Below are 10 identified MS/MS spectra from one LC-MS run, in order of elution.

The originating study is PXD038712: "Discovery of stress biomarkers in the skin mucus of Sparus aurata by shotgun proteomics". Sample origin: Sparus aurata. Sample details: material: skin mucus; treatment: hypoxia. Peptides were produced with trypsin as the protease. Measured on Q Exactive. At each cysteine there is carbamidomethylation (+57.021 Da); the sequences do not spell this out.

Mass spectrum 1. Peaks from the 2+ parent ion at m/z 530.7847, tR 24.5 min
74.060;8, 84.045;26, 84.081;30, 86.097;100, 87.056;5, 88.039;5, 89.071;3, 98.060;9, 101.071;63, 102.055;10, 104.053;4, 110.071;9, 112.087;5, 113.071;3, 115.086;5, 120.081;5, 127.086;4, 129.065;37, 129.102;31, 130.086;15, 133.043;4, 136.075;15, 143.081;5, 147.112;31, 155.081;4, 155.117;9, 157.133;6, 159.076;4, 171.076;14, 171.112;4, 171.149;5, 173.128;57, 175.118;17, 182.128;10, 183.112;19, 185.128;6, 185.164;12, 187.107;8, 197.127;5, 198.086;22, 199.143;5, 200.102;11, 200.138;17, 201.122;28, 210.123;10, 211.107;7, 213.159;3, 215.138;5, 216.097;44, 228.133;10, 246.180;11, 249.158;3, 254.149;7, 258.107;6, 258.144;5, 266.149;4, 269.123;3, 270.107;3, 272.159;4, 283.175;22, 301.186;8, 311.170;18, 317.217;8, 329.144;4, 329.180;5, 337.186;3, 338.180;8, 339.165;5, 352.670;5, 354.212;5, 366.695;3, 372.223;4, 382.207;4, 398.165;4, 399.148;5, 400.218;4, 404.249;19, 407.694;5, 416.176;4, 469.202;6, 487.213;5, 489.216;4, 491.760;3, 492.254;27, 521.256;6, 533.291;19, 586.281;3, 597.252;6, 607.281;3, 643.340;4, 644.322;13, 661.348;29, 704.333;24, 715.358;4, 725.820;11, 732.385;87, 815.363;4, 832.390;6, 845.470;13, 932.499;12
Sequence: GASLAQESAVK (secure, 99%)
Mass error: -1.1 ppm; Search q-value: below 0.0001; Protein match: tRNA (cytosine(34)-C(5))-methyltransferase (NSUN2, A0A671UYM9); Position in protein: 487-497; Measured neutral mass: 1059.555 Da
Annotation: [(84.05, "imm. E-H2O"), (84.08, "imm. K-NH3"), (86.10, "imm. L/I"), (101.07, "a2"), (102.06, "imm. E"), (129.07, "b2"), (129.10, "y1-H2O"), (130.09, "y1-NH3"), (147.11, "y1"), (157.13, "int LA-CO"), (159.08, "int AS"), (171.11, "int AV"), (173.13, "int SL-CO"), (183.11, "int SL-H2O"), (185.13, "int LA"), (198.09, "b3-H2O"), (200.10, "int AQ"), (201.12, "int SL"), (216.10, "b3"), (246.18, "y2"), (254.15, "int ASL-H2O"), (258.11, "int QE"), (258.14, "y5-H2O++"), (272.16, "int ASL"), (301.19, "a4"), (311.17, "b4-H2O"), (317.22, "y3"), (329.14, "int AQE"), (329.18, "b4"), (366.70, "y7++"), (372.22, "a5"), (382.21, "b5-H2O"), (400.22, "b5"), (404.25, "y4"), (416.18, "int AQES"), (533.29, "y5"), (643.34, "y6-H2O"), (644.32, "y6-NH3"), (661.35, "y6"), (715.36, "y7-NH3"), (732.39, "y7"), (845.47, "y8"), (932.50, "y9")]

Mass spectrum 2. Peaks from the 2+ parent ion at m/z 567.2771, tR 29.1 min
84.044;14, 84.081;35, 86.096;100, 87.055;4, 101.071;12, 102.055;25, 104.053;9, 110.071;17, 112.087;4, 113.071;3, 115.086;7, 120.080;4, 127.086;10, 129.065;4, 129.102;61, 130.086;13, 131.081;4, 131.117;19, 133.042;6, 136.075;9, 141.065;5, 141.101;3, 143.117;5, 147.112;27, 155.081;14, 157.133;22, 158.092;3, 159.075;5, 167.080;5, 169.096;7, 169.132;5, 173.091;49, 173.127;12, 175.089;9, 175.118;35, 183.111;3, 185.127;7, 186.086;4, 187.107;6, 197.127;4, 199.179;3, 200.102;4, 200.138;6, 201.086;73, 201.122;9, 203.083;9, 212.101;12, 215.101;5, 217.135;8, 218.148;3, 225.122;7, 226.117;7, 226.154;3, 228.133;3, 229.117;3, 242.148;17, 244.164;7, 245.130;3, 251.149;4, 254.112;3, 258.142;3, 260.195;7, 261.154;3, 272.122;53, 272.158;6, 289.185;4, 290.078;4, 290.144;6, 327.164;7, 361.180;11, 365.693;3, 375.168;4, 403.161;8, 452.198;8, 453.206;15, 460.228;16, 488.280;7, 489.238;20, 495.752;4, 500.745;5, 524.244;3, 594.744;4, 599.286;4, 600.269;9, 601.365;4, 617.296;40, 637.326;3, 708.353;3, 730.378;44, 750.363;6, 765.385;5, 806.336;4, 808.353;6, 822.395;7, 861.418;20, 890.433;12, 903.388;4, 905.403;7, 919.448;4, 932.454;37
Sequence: AEAMLQQADR picked at isotope +1 (probable, 90%)
Measured neutral mass: 1132.540 Da (M+1 peak)
Annotation: [(84.04, "imm. E-H2O"), (86.10, "imm. L/I"), (101.07, "imm. Q"), (102.06, "imm. E"), (104.05, "imm. M"), (112.09, "imm. R-NH3"), (158.09, "y1-NH3"), (173.09, "a2"), (175.09, "int AM-CO"), (175.12, "y1"), (200.10, "int QA"), (201.09, "b2"), (203.08, "int AM"), (217.14, "int ML-CO"), (242.15, "int LQ"), (245.13, "int ML"), (254.11, "b3-H2O"), (272.12, "b3"), (290.14, "y2"), (361.18, "y3"), (365.69, "y6++"), (375.17, "a4"), (403.16, "b4"), (489.24, "y4"), (599.29, "y5-H2O"), (600.27, "y5-NH3"), (617.30, "y5"), (730.38, "y6"), (861.42, "y7"), (932.45, "y8")]

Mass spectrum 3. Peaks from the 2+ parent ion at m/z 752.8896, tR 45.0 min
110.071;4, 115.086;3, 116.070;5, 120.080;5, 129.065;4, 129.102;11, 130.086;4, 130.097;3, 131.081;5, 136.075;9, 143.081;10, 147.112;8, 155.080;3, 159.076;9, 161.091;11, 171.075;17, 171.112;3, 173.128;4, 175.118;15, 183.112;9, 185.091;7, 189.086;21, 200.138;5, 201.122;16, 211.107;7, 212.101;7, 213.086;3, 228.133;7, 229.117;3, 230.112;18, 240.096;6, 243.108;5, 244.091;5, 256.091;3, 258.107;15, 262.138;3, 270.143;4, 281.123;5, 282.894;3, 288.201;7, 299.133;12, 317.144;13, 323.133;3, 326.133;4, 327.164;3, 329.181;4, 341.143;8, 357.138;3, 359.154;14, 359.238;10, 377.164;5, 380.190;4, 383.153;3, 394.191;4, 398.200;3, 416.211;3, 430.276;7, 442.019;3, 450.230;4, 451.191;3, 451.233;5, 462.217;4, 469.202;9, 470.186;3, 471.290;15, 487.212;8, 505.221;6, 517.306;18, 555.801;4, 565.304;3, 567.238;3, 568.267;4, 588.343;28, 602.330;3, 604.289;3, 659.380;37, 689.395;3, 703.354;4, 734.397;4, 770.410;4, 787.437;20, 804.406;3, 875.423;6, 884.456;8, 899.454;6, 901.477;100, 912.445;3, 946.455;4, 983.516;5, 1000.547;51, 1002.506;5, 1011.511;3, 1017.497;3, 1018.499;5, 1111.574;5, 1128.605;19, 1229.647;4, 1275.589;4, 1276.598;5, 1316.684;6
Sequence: STSTQVNQAASAALR (secure, 99%)
Mass error: +0.3 ppm; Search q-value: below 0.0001; Protein match: Plakophilin 1b (PKP1, A0A671YUV4); Position in protein: 327-341; Measured neutral mass: 1503.765 Da
Annotation: [(115.09, "int AA-CO"), (131.08, "int AS-CO"), (143.08, "int AA"), (159.08, "int AS"), (161.09, "a2"), (171.08, "b2-H2O"), (175.12, "y1"), (189.09, "b2"), (200.14, "int QV-CO"), (212.10, "int TQ-H2O"), (228.13, "int QV"), (230.11, "int TQ"), (243.11, "int NQ"), (258.11, "b3-H2O"), (288.20, "y2"), (299.13, "int STQ-H2O"), (317.14, "int STQ"), (329.18, "int TQV"), (359.15, "b4-H2O"), (359.24, "y3"), (377.16, "b4"), (416.21, "int STQV"), (430.28, "y4"), (487.21, "b5-H2O"), (505.22, "b5"), (517.31, "y5"), (555.80, "y11-H2O++"), (588.34, "y6"), (604.29, "b6"), (659.38, "y7"), (770.41, "y8-NH3"), (787.44, "y8"), (884.46, "y9-NH3"), (901.48, "y9"), (983.52, "y10-NH3"), (1000.55, "y10"), (1111.57, "y11-NH3"), (1128.61, "y11"), (1229.65, "y12"), (1316.68, "y13")]

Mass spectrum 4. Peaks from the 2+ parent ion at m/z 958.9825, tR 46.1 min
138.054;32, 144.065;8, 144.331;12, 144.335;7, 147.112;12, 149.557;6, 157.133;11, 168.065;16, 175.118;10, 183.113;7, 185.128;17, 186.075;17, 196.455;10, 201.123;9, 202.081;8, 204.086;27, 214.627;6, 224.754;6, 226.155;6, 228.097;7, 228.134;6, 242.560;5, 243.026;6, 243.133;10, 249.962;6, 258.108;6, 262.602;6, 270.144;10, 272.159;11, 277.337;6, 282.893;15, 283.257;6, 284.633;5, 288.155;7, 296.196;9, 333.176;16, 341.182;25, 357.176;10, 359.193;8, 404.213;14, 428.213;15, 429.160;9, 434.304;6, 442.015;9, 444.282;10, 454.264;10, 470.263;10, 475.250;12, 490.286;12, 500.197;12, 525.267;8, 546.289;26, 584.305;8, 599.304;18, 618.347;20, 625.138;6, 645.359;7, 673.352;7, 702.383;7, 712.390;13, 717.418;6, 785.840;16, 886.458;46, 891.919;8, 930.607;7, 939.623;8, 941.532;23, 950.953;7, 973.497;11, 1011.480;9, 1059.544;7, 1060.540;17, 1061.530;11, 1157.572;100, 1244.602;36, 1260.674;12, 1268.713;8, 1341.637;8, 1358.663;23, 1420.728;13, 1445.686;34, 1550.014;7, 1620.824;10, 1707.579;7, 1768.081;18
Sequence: LASSLSNSPSSPSGVAAAGEK (secure, 99%)
Mass error: +0.9 ppm; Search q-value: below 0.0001; Protein match: non-specific serine/threonine protein kinase (MAST2, A0A671W760); Position in protein: 1210-1230; Measured neutral mass: 1915.950 Da
Annotation: [(147.11, "y1"), (157.13, "a2"), (183.11, "int SL-H2O"), (185.13, "b2"), (201.12, "int SL"), (202.08, "int SN"), (228.13, "int GVA"), (258.11, "int AGE"), (270.14, "int SSL-H2O"), (272.16, "b3"), (288.16, "int SSL"), (333.18, "y3"), (341.18, "b4-H2O"), (359.19, "b4"), (404.21, "y4"), (454.26, "b5-H2O"), (475.25, "y5"), (546.29, "y6"), (645.36, "y7"), (673.35, "b7"), (702.38, "y8"), (886.46, "y10"), (973.50, "y11"), (1060.54, "y12"), (1157.57, "y13"), (1244.60, "y14"), (1341.64, "y15-NH3"), (1358.66, "y15"), (1445.69, "y16")]

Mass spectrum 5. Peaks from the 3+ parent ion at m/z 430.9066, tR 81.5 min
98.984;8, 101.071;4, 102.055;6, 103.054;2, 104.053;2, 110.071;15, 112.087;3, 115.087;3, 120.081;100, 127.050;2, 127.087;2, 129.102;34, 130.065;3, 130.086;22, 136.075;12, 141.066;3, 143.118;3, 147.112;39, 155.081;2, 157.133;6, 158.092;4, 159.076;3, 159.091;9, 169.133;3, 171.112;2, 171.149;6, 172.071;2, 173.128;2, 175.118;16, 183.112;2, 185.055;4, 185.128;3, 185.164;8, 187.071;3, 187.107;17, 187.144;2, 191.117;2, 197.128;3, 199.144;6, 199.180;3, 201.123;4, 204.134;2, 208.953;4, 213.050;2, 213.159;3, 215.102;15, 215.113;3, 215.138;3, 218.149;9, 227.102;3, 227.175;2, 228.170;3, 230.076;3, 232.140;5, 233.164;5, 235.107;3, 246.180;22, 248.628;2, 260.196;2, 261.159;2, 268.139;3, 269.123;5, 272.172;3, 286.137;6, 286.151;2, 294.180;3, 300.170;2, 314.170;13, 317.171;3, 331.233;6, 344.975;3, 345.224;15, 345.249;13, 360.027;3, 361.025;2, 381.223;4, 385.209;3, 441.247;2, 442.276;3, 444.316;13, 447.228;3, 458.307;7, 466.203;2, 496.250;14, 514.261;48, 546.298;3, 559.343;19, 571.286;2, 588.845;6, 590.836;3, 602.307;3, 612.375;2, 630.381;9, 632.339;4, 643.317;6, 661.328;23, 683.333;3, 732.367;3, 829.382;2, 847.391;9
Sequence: ERIDFADVVVK (secure, 99%)
Mass error: +0.0 ppm; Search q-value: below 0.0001; Protein match: Osteoclast-stimulating factor 1 (myo1eb, A0A671UE07); Position in protein: 760-770; Measured neutral mass: 1289.698 Da
Annotation: [(102.06, "a1"), (112.09, "imm. R-NH3"), (120.08, "imm. F"), (129.10, "y1-H2O"), (130.09, "y1-NH3"), (147.11, "y1"), (159.08, "int AD-CO"), (171.15, "int VV-CO"), (173.13, "y3++"), (187.07, "int AD"), (187.11, "int DV-CO"), (191.12, "b3-H2O++"), (199.14, "int VV"), (215.10, "int DV"), (228.17, "y2-H2O"), (246.18, "y2"), (248.63, "b4-H2O++"), (268.14, "b2-H2O"), (269.12, "b2-NH3"), (286.14, "int ADV"), (286.15, "b2"), (314.17, "int DVV"), (345.25, "y3"), (381.22, "b3-H2O"), (385.21, "int ADVV"), (444.32, "y4"), (496.25, "b4-H2O"), (514.26, "b4"), (559.34, "y5"), (612.38, "y6-H2O"), (630.38, "y6"), (643.32, "b5-H2O"), (661.33, "b5"), (732.37, "b6"), (829.38, "b7-H2O"), (847.39, "b7")]

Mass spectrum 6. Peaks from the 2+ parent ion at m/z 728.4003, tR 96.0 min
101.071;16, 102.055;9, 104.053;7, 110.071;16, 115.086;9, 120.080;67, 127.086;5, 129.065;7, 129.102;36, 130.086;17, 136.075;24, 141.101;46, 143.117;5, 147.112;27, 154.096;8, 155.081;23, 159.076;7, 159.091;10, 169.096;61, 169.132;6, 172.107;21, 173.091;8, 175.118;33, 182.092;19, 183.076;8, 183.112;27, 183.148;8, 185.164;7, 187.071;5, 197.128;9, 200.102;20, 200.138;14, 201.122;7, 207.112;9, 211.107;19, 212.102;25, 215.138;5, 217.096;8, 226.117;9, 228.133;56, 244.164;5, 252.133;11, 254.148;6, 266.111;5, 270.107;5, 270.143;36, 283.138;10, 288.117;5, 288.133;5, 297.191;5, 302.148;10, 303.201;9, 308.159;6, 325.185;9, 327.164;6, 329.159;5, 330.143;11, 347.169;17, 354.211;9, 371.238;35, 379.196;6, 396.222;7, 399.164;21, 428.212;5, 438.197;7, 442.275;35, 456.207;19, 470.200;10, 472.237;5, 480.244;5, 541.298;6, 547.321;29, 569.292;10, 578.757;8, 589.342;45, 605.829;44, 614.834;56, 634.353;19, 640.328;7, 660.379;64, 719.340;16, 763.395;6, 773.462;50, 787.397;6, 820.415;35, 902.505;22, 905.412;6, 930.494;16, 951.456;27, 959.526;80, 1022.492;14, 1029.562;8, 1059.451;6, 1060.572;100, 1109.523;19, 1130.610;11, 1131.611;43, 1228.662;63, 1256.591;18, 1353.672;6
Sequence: LNPATGELAFAPVR (secure, 99%)
Mass error: -1.5 ppm; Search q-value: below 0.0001; Measured neutral mass: 1454.786 Da
Annotation: [(102.06, "imm. E"), (120.08, "imm. F"), (141.10, "int PA-CO"), (155.08, "int AT-H2O"), (159.08, "int TG"), (169.10, "int PA"), (169.13, "int PV-CO"), (173.09, "int AT"), (175.12, "y1"), (187.07, "int GE"), (197.13, "int PV"), (200.14, "a2"), (211.11, "b2-NH3"), (212.10, "int NP"), (228.13, "b2"), (252.13, "int PAT-H2O"), (270.11, "int TGE-H2O"), (270.14, "int PAT"), (283.14, "int NPA"), (288.12, "int TGE"), (297.19, "a3"), (308.16, "b3-NH3"), (325.19, "b3"), (327.16, "int PATG"), (354.21, "y3-NH3"), (371.24, "y3"), (379.20, "b4-NH3"), (396.22, "b4"), (442.28, "y4"), (456.21, "int PATGE"), (480.24, "b5-NH3"), (569.29, "int PATGEL"), (589.34, "y5"), (605.83, "y12-H2O++"), (614.83, "y12++"), (660.38, "y6"), (773.46, "y7"), (902.51, "y8"), (959.53, "y9"), (1060.57, "y10"), (1131.61, "y11"), (1228.66, "y12")]

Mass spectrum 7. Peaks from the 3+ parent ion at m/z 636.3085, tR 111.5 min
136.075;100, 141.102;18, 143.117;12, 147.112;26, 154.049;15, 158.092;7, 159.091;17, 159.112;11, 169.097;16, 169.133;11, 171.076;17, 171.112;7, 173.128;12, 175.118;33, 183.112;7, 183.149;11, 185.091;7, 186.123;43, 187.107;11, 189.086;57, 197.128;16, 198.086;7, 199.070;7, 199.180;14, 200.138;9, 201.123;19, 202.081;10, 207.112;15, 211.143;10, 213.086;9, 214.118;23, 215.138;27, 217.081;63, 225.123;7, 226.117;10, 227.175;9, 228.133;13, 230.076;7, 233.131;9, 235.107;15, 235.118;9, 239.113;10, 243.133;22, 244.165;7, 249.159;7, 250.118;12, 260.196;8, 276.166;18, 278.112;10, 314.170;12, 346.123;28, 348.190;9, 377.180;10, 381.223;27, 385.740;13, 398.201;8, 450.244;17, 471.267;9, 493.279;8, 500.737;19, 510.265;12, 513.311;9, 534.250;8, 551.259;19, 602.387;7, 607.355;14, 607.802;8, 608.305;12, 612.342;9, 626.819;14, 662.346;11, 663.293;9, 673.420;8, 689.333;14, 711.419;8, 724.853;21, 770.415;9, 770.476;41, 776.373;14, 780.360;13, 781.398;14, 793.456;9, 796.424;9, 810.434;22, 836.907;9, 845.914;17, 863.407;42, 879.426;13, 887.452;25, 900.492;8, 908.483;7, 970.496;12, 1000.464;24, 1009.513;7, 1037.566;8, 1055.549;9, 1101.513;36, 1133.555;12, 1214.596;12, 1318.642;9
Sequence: SEELAYITHSLEEETR (secure, 99%)
Mass error: +4.2 ppm; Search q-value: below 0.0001; Protein match: Desmoplakin b (LOC115591463, A0A671W820); Position in protein: 1166-1181; Measured neutral mass: 1905.904 Da
Annotation: [(136.08, "imm. Y"), (158.09, "y1-NH3"), (175.12, "y1"), (189.09, "a2"), (199.07, "b2-H2O"), (217.08, "b2"), (276.17, "y2"), (314.17, "int ELA"), (346.12, "b3"), (348.19, "int LAY"), (500.74, "y8++"), (534.25, "y4"), (551.26, "y9++"), (607.80, "y10++"), (663.29, "y5"), (689.33, "y11++"), (724.85, "y12++"), (776.37, "y6"), (781.40, "y13++"), (836.91, "y14-H2O++"), (845.91, "y14++"), (863.41, "y7"), (1000.46, "y8"), (1101.51, "y9"), (1214.60, "y10")]

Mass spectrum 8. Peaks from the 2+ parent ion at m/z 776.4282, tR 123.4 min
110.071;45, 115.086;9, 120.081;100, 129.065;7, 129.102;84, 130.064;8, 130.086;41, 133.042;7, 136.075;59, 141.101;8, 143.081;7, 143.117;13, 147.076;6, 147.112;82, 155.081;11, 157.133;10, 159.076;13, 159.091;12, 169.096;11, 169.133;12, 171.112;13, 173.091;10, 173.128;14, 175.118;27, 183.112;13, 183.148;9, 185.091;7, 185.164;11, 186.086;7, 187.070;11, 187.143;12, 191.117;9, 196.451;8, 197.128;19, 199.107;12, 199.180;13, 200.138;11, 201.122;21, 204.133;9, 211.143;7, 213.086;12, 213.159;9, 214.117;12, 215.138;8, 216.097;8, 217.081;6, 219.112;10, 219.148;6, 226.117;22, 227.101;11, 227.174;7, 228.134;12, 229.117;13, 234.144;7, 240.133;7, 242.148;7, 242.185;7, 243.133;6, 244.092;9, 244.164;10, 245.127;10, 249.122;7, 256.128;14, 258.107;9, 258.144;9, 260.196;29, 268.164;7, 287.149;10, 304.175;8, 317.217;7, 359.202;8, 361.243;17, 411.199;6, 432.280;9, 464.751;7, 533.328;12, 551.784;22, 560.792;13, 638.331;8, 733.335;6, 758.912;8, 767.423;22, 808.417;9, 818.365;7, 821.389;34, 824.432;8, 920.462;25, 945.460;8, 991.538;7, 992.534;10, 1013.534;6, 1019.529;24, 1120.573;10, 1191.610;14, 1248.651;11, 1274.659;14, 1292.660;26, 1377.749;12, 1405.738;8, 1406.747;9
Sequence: FRGPFTDVVTATLK (secure, 99%)
Mass error: -2.5 ppm; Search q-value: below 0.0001; Protein match: VAMP associated protein B and C (VAPB, A0A671VWK3); Position in protein: 18-31; Measured neutral mass: 1550.842 Da
Annotation: [(120.08, "imm. F"), (129.10, "y1-H2O"), (130.09, "y1-NH3"), (147.11, "y1"), (242.19, "y2-H2O"), (260.20, "y2"), (287.15, "b2-NH3"), (304.18, "b2"), (361.24, "y3"), (411.20, "b7++"), (432.28, "y4"), (533.33, "y5"), (551.78, "b10-H2O++"), (560.79, "b10++"), (767.42, "p-H2O++"), (821.39, "b7"), (920.46, "b8"), (991.54, "a9"), (1019.53, "b9"), (1120.57, "b10"), (1191.61, "b11"), (1292.66, "b12"), (1377.75, "a13"), (1405.74, "b13"), (1406.75, "b13 M+1")]

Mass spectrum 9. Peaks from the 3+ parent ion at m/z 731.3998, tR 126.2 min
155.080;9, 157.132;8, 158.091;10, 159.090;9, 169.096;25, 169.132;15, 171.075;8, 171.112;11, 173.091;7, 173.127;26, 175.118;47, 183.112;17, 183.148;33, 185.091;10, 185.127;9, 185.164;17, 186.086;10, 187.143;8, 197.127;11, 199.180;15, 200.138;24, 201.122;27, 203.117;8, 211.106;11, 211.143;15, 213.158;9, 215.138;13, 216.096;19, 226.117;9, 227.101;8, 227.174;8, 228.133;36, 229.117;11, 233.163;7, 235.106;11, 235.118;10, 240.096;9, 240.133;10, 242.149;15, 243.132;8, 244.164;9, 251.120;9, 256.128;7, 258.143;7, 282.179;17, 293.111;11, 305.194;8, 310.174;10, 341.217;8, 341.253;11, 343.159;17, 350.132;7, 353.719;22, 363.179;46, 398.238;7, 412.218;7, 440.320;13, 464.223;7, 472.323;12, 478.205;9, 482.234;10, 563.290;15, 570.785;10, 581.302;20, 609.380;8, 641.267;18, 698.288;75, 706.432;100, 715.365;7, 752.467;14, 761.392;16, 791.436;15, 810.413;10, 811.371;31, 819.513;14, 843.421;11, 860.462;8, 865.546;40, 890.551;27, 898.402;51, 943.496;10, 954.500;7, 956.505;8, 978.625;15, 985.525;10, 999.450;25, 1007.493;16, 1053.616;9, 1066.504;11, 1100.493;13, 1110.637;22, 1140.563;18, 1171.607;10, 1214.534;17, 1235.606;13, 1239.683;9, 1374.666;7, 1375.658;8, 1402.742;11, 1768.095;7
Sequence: KVIVGPTGILNTTSLGYDGMR (secure, 99%)
Mass error: +4.8 ppm; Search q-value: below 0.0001; Protein match: Uncharacterized protein (LOC115573999, A0A671WVG5); Position in protein: 439-459; Measured neutral mass: 2191.178 Da
Annotation: [(158.09, "y1-NH3"), (175.12, "y1"), (211.14, "b2-NH3"), (240.13, "int SLG-H2O"), (256.13, "int GPT"), (258.14, "int SLG"), (341.22, "int ILN"), (341.25, "b3"), (363.18, "y3"), (398.24, "int GILN"), (440.32, "b4"), (478.21, "y4"), (641.27, "y5"), (698.29, "y6"), (752.47, "b8"), (811.37, "y7"), (865.55, "b9"), (898.40, "y8"), (978.63, "b10"), (999.45, "y9"), (1100.49, "y10"), (1214.53, "y11")]

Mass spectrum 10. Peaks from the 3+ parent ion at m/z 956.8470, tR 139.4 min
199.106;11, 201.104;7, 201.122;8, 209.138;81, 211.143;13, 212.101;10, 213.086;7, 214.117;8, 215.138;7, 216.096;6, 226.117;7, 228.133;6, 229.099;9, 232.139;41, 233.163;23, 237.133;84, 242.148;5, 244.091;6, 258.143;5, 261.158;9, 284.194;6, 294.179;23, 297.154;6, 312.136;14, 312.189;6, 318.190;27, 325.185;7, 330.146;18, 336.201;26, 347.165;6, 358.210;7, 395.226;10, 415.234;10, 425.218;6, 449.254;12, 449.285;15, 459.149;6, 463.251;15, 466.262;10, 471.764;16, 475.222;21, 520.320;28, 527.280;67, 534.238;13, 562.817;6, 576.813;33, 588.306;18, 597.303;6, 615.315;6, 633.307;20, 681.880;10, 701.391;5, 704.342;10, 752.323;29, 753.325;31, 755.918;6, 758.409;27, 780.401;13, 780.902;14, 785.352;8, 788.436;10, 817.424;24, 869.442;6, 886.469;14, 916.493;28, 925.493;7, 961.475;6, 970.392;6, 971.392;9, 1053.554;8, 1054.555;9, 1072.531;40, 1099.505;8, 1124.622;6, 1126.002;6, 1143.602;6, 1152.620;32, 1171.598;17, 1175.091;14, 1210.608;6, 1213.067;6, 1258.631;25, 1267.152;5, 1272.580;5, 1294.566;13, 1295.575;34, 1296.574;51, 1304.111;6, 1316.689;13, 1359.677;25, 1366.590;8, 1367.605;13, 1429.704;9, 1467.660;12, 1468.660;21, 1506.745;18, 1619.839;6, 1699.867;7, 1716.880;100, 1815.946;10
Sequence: HVVLAPNGHQVPLFTSVDAQGLLGADGR (probable, 90%)
Mass error: +5.2 ppm; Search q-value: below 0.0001; Protein match: Clustered mitochondria protein homolog (si:ch211-166a6.5, A0A671VX12); Position in protein: 527-554; Measured neutral mass: 2867.519 Da
Annotation: [(209.14, "a2"), (211.14, "int PL"), (212.10, "int PN"), (228.13, "int QV"), (232.14, "y2"), (233.16, "int LF-CO"), (237.13, "b2"), (242.15, "int LGA"), (244.09, "int GAD"), (261.16, "int LF"), (284.19, "int VLA"), (318.19, "b3-H2O"), (325.19, "int QVP"), (336.20, "b3"), (347.17, "y3"), (358.21, "int PLF"), (449.29, "b4"), (463.25, "b9++"), (475.22, "y5"), (520.32, "b5"), (527.28, "b10++"), (534.24, "int PNGHQ"), (576.81, "b11++"), (588.31, "y6"), (633.31, "int PNGHQV"), (681.88, "b13++"), (701.39, "y7"), (758.41, "y8"), (788.44, "b8"), (869.44, "y9-NH3"), (886.47, "y9"), (925.49, "b9"), (1053.55, "b10"), (1054.56, "b10 M+1"), (1072.53, "y11"), (1124.62, "a11"), (1152.62, "b11"), (1171.60, "y12"), (1175.09, "y23++"), (1210.61, "y24++"), (1258.63, "y13"), (1267.15, "y25++"), (1316.69, "y26++"), (1359.68, "y14"), (1506.75, "y15"), (1619.84, "y16"), (1699.87, "y17-NH3"), (1716.88, "y17"), (1815.95, "y18")]